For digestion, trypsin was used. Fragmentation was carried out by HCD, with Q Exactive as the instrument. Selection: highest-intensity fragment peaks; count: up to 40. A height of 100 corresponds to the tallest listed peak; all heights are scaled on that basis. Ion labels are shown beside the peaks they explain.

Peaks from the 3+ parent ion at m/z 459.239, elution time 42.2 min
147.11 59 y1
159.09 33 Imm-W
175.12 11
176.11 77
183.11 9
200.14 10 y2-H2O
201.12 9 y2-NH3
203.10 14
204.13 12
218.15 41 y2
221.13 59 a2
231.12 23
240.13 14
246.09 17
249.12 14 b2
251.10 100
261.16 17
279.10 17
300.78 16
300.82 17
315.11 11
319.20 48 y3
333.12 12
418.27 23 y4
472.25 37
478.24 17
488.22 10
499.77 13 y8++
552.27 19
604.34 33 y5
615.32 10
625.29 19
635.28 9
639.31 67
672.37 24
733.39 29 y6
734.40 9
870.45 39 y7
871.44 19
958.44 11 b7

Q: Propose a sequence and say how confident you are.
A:
1. FTEKHEWVTAK | 0.99